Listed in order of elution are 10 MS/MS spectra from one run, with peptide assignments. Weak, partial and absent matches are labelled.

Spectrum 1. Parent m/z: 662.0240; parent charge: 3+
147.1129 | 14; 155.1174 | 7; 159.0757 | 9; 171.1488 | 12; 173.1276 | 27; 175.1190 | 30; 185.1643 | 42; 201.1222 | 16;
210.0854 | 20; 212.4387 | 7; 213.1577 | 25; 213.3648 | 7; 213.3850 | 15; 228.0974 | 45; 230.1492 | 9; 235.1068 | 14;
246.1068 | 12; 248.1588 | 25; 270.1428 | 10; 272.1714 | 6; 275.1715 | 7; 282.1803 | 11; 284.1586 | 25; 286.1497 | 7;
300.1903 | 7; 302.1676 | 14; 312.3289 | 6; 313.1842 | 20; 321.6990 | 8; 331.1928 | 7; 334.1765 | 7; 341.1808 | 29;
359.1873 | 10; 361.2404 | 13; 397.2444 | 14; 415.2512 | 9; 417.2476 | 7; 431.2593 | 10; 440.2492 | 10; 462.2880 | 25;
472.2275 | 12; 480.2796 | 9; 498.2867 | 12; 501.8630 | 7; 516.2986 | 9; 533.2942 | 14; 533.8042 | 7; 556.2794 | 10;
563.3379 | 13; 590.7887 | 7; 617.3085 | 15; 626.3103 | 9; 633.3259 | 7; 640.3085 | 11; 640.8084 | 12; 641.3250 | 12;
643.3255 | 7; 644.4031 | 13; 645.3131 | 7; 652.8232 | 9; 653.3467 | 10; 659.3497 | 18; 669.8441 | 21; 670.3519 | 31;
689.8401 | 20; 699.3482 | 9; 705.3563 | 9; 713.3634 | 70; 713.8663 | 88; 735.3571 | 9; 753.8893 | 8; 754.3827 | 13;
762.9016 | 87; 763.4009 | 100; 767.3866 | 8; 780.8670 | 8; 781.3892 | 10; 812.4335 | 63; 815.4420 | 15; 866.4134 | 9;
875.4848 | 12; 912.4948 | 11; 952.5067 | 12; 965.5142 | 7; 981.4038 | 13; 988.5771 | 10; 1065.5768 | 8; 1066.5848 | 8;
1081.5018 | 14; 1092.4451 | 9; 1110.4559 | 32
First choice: ASSIVVSGTDIHRPMGQVK isolated at M+2 (0.99)
Assigned peaks:
147.1129	y1
159.0757	b2
228.0974	b3-18
246.1068	b3
282.1803	int SIV-18
300.1903	int SIV
331.1928	a4
341.1808	b4-18
359.1873	b4
431.2593	y4
440.2492	b5-18
533.2942	y9^2
641.3250	y11^2
653.3467	b13-18^2
659.3497	y6
669.8441	y12^2
670.3519	y12^2 iso1
713.3634	y13^2
713.8663	y13^2 iso1
753.8893	y14-18^2
754.3827	y14-17^2
762.9016	y14^2
763.4009	y14^2 iso1
767.3866	b15-18^2
812.4335	y15^2
815.4420	y7
912.4948	y17^2
952.5067	y8
1065.5768	y9
1066.5848	y9 iso1

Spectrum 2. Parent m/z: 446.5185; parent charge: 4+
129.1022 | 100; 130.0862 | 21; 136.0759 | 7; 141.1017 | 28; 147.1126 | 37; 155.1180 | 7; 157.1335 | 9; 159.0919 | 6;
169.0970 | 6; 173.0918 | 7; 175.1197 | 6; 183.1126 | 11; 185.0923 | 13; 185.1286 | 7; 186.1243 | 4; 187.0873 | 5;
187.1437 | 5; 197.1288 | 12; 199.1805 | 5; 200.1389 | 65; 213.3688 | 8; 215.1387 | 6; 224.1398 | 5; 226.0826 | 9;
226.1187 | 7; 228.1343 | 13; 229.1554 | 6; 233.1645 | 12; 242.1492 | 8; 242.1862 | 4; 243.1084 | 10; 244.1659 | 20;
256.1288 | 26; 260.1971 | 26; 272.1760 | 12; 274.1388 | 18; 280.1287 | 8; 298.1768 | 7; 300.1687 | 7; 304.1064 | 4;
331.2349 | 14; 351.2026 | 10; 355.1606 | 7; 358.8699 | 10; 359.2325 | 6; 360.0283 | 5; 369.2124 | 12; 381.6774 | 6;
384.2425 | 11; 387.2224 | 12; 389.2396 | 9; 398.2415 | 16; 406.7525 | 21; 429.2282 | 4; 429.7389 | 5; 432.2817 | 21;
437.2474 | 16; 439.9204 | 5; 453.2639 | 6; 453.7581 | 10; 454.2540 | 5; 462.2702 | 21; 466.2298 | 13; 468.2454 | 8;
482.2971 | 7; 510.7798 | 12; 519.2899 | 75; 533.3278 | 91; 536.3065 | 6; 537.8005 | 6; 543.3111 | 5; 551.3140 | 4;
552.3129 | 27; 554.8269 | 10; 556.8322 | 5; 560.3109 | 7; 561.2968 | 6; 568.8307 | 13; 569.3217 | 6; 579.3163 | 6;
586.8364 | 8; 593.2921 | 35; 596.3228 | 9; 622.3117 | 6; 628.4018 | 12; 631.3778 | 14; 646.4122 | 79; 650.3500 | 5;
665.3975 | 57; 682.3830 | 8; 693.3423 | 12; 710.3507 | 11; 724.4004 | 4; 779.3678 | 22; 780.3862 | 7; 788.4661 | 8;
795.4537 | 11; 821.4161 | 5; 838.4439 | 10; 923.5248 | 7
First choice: AKKPQELQNVLTTALK isolated at M+1 (0.99)
Assigned peaks:
129.1022	y1-18
130.0862	y1-17
147.1126	y1
183.1126	b2-17
200.1389	b2
228.1343	b6^3
242.1862	y2-18
256.1288	int TTA-18
260.1971	y2
274.1388	int TTA
331.2349	y3
355.1606	int PQE
387.2224	int LTTA
389.2396	b7-18^2
398.2415	b7^2
432.2817	y4
453.2639	b8-18^2
453.7581	b8-17^2
462.2702	b8^2
468.2454	int PQEL
510.7798	b9-17^2
519.2899	b9^2
533.3278	y5
560.3109	b10-17^2
568.8307	b10^2
628.4018	y6-18
646.4122	y6
682.3830	b6
710.3507	int PQELQN
923.5248	b8

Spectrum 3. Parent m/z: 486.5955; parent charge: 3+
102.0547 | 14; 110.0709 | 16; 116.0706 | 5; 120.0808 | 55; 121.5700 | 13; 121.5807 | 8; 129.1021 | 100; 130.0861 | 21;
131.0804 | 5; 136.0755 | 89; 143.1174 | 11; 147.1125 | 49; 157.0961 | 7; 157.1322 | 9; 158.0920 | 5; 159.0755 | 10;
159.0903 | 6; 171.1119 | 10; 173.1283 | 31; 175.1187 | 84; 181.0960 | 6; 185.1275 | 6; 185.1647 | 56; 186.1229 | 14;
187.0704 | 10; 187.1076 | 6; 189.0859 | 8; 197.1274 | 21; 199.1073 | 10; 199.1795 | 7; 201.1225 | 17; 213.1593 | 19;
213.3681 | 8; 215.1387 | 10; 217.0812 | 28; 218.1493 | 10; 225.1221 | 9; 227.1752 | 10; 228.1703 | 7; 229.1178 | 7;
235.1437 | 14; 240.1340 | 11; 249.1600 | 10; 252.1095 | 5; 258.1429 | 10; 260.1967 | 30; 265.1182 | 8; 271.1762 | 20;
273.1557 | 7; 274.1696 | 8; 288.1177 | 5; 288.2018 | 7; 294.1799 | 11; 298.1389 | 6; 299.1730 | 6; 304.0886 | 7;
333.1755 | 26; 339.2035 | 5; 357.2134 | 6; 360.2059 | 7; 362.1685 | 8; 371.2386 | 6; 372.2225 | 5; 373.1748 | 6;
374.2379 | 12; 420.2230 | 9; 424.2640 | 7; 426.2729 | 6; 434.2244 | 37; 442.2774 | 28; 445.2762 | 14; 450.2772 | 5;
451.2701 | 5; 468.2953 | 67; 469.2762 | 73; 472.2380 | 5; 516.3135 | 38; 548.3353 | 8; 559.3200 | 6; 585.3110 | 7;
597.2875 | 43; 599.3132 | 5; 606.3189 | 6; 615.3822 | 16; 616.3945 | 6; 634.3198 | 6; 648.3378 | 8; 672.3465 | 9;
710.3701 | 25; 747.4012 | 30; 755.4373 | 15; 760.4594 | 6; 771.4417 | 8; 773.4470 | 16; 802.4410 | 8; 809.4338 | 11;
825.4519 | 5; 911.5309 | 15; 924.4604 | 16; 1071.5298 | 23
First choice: LSGKFDVLYTGEK isolated at M+1 (0.99)
Assigned peaks:
102.0547	imm E
120.0808	imm F
129.1021	y1-18
130.0861	y1-17
136.0755	imm Y
147.1125	y1
173.1283	a2
201.1225	b2
240.1340	b3-18
258.1429	b3
273.1557	int SGK
288.1177	int TGE
333.1755	y3
362.1685	int FDV
420.2230	int SGKF
434.2244	y4
597.2875	y5
648.3378	b6
672.3465	y12^2
710.3701	y6
747.4012	b7
809.4338	y7
924.4604	y8
1071.5298	y9

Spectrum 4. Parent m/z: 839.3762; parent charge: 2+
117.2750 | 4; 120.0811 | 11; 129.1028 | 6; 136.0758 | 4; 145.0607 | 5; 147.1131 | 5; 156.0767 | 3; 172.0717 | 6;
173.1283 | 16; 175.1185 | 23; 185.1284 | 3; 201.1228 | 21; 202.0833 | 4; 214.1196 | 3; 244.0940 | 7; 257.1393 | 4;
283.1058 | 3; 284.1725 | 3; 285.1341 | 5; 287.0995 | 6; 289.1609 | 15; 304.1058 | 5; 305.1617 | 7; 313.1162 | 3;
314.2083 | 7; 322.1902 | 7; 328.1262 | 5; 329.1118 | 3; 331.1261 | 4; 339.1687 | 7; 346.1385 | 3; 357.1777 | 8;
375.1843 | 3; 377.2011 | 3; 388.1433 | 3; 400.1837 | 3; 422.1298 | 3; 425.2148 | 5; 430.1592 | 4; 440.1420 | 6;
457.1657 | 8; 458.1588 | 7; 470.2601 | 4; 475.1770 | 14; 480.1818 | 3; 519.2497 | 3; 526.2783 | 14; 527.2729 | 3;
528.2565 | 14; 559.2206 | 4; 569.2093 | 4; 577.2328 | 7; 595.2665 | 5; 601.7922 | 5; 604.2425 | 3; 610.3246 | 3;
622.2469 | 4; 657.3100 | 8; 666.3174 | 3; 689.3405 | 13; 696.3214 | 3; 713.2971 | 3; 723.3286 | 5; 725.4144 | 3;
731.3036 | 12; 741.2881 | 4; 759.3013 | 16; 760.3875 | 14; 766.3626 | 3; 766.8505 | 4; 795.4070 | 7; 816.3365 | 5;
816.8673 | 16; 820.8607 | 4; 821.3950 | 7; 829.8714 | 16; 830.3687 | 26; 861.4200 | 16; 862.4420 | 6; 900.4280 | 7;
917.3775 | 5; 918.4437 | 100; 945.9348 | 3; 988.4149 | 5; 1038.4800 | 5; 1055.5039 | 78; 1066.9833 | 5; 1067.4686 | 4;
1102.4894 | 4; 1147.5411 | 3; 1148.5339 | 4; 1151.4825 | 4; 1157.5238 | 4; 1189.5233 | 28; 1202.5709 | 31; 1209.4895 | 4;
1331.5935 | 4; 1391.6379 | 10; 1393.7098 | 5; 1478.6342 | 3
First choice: SGSNEFHGTAYGFFR isolated at M+1 (0.99)
Assigned peaks:
120.0811	imm F
136.0758	imm Y
145.0607	b2
175.1185	y1
202.0833	int SN
244.0940	int NE
257.1393	int FH-28
285.1341	int FH
305.1617	y2-17
313.1162	int SNE-18
322.1902	y2
328.1262	b4-18
329.1118	b4-17
331.1261	int SNE
346.1385	b4
388.1433	int GSNE
457.1657	b5-18
458.1588	b5-17
475.1770	b5
519.2497	y9-18^2
526.2783	y4
528.2565	y9^2
601.7922	y10^2
604.2425	b6-18
622.2469	b6
657.3100	y11-18^2
666.3174	y11^2
689.3405	y5
723.3286	y12^2
741.2881	b7-18
759.3013	b7
760.3875	y6
766.8505	y13^2
816.3365	b8
829.8714	precursor-18^2
830.3687	precursor-17^2
861.4200	y7
900.4280	y8-18
917.3775	b9
918.4437	y8
988.4149	b10
1038.4800	y9-17
1055.5039	y9
1151.4825	b11
1202.5709	y10
1331.5935	y11

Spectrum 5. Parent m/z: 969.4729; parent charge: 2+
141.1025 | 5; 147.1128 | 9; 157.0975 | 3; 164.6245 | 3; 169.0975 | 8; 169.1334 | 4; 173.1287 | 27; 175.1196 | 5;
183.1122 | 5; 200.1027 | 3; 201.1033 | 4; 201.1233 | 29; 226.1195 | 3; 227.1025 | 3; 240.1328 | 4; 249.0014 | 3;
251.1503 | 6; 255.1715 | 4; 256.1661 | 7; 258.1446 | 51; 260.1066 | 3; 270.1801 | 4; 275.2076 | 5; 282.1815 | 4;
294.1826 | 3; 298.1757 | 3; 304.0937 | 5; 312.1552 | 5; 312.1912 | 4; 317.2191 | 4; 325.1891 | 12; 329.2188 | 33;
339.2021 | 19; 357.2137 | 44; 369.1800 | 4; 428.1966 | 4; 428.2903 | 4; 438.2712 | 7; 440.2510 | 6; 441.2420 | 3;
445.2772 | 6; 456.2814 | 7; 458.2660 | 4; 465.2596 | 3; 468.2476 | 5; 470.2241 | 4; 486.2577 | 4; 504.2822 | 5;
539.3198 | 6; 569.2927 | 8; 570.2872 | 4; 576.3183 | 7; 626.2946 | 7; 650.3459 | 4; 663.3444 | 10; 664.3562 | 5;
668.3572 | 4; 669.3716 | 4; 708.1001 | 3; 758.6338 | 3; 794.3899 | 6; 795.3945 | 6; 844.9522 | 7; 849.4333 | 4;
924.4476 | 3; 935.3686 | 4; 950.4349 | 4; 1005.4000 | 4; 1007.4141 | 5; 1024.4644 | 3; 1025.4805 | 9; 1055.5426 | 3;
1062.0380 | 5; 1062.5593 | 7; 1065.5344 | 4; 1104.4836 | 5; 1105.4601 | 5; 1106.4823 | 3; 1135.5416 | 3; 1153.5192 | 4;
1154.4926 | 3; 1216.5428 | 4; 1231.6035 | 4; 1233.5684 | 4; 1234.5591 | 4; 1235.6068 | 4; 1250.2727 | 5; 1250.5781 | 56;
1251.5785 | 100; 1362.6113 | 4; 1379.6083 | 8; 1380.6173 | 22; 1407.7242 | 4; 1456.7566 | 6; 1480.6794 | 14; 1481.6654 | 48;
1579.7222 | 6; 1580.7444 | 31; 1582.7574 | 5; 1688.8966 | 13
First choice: SIGVVTEPETEMSMQAVK isolated at M+2 (0.99)
Assigned peaks:
147.1128	y1
173.1287	a2
183.1122	b2-18
201.1233	b2
240.1328	b3-18
256.1661	int GVV
258.1446	b3
270.1801	int IGV
317.2191	y3
329.2188	a4
339.2021	b4-18
357.2137	b4
438.2712	b5-18
445.2772	y4
456.2814	b5
539.3198	b6-18
576.3183	y5
663.3444	y6
668.3572	b7-18
794.3899	y7
795.3945	y7 iso1
1153.5192	y10
1250.5781	y11
1251.5785	y11 iso1
1379.6083	y12
1380.6173	y12 iso1
1480.6794	y13
1579.7222	y14

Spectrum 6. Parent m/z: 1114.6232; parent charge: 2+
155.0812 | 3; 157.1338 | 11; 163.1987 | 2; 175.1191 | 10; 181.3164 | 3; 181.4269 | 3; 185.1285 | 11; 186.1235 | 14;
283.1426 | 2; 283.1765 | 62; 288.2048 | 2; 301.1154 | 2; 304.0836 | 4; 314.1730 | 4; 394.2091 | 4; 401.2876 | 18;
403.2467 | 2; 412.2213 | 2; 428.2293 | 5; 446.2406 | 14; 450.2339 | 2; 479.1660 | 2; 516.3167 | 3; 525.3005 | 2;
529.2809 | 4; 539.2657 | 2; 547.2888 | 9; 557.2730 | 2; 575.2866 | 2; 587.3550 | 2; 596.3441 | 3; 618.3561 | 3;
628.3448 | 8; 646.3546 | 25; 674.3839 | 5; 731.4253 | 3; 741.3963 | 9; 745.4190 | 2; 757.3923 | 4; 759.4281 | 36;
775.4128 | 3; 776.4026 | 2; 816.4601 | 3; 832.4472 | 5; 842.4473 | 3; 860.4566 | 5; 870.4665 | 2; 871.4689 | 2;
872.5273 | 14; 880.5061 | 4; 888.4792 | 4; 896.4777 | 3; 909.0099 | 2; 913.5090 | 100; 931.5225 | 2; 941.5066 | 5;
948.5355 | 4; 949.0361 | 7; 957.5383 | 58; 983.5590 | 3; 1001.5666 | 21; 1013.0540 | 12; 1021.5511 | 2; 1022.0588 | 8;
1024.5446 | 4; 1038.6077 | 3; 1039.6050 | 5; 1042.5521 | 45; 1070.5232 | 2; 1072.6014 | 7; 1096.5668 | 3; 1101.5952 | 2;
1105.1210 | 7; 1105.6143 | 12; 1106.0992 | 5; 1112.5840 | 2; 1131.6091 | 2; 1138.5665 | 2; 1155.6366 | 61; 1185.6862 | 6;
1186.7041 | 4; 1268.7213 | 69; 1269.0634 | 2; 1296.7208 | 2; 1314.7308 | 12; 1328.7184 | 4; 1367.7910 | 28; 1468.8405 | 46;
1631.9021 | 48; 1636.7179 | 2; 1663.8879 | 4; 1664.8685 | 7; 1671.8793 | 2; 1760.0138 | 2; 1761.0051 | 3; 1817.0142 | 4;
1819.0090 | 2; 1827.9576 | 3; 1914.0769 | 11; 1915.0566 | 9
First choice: AIEPGKYTVILEPAASADLLR isolated at M+1 (0.99)
Assigned peaks:
155.0812	int PG
157.1338	a2
175.1191	y1
185.1285	b2
186.1235	int GK
283.1765	int PGK
288.2048	y2
314.1730	b3
401.2876	y3
412.2213	int EPGK
446.2406	int PGKY
450.2339	b5-18
516.3167	y4
547.2888	int PGKYT
587.3550	y5
596.3441	b6
646.3546	int PGKYTV
674.3839	y6
741.3963	b7-18
745.4190	y7
816.4601	y8
842.4473	b8-18
860.4566	b8
880.5061	y16^2
896.4777	y9-17
909.0099	y17^2
913.5090	y9
941.5066	b9-18
948.5355	y18-18^2
949.0361	y18-17^2
957.5383	y18^2
1013.0540	y19-18^2
1022.0588	y19^2
1024.5446	y10-18
1042.5521	y10
1072.6014	b10
1105.1210	precursor-18^2
1105.6143	precursor-17^2
1155.6366	y11
1185.6862	b11
1268.7213	y12
1296.7208	b12-18
1314.7308	b12
1367.7910	y13
1468.8405	y14
1631.9021	y15
1760.0138	y16
1761.0051	y16 iso1
1817.0142	y17
1914.0769	y18

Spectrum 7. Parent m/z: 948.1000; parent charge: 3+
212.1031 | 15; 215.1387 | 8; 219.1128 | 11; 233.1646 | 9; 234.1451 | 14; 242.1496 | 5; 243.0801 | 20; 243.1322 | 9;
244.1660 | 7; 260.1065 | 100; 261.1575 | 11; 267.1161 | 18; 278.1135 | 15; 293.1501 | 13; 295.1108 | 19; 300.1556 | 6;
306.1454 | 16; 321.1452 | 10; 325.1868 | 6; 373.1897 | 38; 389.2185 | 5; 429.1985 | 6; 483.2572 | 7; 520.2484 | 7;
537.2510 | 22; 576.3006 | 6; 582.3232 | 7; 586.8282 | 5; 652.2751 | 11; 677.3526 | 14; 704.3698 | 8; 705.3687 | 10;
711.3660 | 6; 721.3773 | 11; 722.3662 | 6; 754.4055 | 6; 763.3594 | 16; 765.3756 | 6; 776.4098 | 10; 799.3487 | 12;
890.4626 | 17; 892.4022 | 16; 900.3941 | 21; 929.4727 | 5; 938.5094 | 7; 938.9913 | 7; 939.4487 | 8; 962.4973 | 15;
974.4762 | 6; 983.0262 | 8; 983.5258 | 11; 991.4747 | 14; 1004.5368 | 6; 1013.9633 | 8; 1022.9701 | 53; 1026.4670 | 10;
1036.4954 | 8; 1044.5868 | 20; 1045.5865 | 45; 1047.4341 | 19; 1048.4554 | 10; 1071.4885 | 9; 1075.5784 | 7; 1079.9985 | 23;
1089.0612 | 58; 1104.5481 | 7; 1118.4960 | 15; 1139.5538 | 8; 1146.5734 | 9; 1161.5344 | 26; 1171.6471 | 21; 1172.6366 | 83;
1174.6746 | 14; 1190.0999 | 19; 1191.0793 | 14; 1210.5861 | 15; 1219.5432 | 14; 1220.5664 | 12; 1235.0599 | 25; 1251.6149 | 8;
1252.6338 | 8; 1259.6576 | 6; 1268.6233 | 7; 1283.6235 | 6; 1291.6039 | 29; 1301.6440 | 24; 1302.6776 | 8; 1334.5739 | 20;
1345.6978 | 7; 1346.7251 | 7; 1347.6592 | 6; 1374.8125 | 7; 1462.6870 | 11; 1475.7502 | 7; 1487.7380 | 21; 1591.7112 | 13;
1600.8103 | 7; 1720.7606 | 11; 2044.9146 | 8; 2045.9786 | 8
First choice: MQLFYNPNLEEKDTAFTFDSSESK isolated at M+1 (0.99)
Assigned peaks:
234.1451	y2
243.0801	b2-17
260.1065	b2
325.1868	int PNL
373.1897	b3
389.2185	int QLF
537.2510	y5
652.2751	y6
711.3660	int PNLEEK
799.3487	y7
900.3941	y8
1013.9633	y18-18^2
1022.9701	y18^2
1071.4885	y19-17^2
1079.9985	y19^2
1118.4960	y10
1161.5344	y20^2
1219.5432	y11
1235.0599	y21^2
1291.6039	y22^2
1334.5739	y12
1462.6870	y13
1591.7112	y14
1720.7606	y15
2044.9146	y18

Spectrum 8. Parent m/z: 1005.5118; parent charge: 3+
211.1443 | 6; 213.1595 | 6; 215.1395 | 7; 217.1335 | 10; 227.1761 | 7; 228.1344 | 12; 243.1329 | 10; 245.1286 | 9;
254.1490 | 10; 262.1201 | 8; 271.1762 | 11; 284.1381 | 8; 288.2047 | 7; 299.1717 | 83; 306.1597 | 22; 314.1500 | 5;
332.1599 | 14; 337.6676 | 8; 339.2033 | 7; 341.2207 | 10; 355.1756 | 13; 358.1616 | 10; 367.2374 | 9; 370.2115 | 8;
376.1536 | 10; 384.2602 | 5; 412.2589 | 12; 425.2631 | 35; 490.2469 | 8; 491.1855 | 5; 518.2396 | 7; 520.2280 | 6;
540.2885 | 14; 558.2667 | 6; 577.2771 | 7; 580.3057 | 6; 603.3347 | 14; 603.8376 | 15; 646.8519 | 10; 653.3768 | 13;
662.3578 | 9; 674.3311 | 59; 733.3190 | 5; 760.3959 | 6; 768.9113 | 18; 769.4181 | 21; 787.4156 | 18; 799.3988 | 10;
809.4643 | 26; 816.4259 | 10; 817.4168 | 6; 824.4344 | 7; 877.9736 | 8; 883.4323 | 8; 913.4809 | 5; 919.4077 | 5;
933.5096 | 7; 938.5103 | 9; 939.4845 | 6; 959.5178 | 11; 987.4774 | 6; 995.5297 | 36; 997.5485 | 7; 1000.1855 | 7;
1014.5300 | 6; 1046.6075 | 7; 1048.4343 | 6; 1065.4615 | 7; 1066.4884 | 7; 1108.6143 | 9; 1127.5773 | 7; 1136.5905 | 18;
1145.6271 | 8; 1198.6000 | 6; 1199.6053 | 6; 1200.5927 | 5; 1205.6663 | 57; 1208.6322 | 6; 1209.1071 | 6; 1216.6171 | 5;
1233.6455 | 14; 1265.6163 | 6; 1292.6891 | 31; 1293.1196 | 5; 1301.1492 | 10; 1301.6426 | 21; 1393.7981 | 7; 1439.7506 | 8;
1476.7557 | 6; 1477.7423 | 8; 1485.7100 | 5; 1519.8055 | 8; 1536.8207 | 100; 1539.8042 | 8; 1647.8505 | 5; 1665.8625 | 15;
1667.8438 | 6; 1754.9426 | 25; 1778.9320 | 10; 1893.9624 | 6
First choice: ANLIANFNNFDLEPFSPLGEGVIDHIR isolated at M+2 (0.50) or ANLIANFN[Deamidated]NFDLEPFSPLGEGVIDHIR isolated at M+1 (0.25) or ANLIANFNN[Deamidated]FDLEPFSPLGEGVIDHIR isolated at M+1 (0.15) or ANLIAN[Deamidated]FNNFDLEPFSPLGEGVIDHIR isolated at M+1 (0.05)
Assigned peaks (first sequence):
211.1443	int PL
213.1595	int VI
215.1395	int LE-28
217.1335	int PF-28
227.1761	int LI
228.1344	int NL
243.1329	int LE
245.1286	int PF
262.1201	int NF
271.1762	a3
288.2047	y2
299.1717	b3
314.1500	int PFS-18
332.1599	int PFS
341.2207	int NLI
358.1616	int DLE
384.2602	a4
412.2589	b4
425.2631	y3
491.1855	int NNFD
540.2885	y4
580.3057	b6-17
603.3347	y11^2
603.8376	y11^2 iso1
646.8519	y12^2
653.3768	y5
760.3959	y14-17^2
768.9113	y14^2
769.4181	y14^2 iso1
809.4643	y7
824.4344	y15-18^2
938.5103	y8
995.5297	y9
1108.6143	y10
1199.6053	y21-18^2
1205.6663	y11
1265.6163	y22^2
1292.6891	y12
1301.1492	y23^2
1301.6426	y23^2 iso1
1439.7506	y13
1519.8055	y14-17
1536.8207	y14
1647.8505	y15-18
1665.8625	y15
1778.9320	y16
1893.9624	y17

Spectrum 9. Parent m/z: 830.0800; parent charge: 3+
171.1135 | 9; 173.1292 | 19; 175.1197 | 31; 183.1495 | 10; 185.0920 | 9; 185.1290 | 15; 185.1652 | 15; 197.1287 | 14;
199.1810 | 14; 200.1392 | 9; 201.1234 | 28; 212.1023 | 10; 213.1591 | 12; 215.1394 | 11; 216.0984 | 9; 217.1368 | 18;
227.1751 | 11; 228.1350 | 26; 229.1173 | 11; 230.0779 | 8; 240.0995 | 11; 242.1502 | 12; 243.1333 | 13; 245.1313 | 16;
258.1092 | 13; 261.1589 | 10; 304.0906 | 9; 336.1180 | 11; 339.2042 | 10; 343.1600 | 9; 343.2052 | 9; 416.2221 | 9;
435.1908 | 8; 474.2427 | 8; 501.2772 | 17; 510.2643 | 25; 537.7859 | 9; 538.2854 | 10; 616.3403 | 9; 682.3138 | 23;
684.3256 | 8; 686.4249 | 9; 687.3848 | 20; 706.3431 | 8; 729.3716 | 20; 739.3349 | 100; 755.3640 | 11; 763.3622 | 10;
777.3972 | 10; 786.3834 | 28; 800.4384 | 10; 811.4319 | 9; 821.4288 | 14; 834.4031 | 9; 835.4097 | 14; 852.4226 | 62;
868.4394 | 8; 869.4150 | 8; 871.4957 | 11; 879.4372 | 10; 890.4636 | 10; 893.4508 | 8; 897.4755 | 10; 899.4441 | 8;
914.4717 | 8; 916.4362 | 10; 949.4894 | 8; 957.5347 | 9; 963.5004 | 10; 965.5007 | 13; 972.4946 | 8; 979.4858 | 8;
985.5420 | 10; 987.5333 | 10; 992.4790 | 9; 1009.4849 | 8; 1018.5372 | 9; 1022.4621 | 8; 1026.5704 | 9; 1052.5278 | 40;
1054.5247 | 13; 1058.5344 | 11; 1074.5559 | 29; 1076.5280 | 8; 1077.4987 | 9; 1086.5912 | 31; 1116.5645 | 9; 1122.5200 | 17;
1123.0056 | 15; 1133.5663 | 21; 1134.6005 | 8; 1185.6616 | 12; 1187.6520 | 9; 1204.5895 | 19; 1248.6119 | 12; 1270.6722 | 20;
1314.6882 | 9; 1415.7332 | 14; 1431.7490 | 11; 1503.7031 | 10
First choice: YGDVSQIALEQMVSILGGDFTSR isolated at M+2 (0.98)
Assigned peaks:
175.1197	y1
228.1350	int LGG
230.0779	int GGD
336.1180	b3
343.1600	int LGGD
435.1908	b4
474.2427	y9-18^2
510.2643	y4
682.3138	y6
739.3349	y7
763.3622	b7
834.4031	b8
835.4097	y8-17
852.4226	y8
965.5007	y9
1052.5278	y10
1058.5344	b10-18
1076.5280	b10
1133.5663	y21^2
1134.6005	y11-17
1204.5895	b11
1503.7031	b14-18

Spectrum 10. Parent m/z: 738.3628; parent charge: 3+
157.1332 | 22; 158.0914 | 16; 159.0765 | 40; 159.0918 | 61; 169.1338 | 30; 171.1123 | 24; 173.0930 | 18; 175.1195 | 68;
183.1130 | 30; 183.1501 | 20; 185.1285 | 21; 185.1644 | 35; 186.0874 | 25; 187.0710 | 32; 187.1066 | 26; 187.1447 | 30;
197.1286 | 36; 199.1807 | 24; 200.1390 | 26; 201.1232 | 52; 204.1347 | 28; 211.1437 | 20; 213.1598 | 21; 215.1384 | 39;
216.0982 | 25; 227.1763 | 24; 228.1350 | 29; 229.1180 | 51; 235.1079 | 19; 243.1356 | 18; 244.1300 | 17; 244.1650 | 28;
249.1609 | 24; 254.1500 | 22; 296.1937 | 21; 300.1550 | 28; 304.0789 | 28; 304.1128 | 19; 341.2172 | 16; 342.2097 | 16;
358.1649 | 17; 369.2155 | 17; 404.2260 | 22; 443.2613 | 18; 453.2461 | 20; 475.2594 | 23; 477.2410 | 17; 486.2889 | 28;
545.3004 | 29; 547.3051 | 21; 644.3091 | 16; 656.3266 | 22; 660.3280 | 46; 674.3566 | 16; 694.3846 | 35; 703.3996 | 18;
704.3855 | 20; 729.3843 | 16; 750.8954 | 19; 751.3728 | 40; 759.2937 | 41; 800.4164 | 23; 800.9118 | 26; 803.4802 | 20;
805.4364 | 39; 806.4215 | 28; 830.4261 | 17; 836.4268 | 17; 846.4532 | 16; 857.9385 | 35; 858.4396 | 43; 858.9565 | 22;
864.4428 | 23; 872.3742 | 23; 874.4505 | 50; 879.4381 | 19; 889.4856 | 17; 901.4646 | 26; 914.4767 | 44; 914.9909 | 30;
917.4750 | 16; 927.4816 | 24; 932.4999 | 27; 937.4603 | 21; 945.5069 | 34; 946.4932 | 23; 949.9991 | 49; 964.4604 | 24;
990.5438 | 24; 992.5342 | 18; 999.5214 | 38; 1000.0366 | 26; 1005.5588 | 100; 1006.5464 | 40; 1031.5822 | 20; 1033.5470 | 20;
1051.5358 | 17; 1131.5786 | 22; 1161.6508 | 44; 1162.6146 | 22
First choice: DAVDYMLTATWATLDLAADR isolated at M+1 (0.80)
Assigned peaks:
158.0914	y1-17
159.0765	a2
159.0918	imm W
175.1195	y1
187.0710	b2
545.3004	y5
660.3280	y6
750.8954	y14-17^2
874.4505	y8
927.4816	y9-18
945.5069	y9
1131.5786	y10

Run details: The sample was taken from Maribacter sp. MAR_2009_72. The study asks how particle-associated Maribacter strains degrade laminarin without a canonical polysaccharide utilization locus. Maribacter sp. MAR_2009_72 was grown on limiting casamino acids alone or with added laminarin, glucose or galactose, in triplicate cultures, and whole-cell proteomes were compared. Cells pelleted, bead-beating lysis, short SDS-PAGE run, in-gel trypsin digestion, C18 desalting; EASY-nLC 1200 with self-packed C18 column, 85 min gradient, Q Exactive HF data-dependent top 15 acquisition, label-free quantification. Conditions of this sample: strain: MAR_2009_72 (DSM 29384); material: cells; medium: HaHa_100V with 0.3 g/L casamino acids; treatment: galactose; dose: 2 g/L; time: harvest at OD600 0.25. Protease: trypsin. The mass spectrometer used was Q Exactive HF, with HCD as the fragmentation method.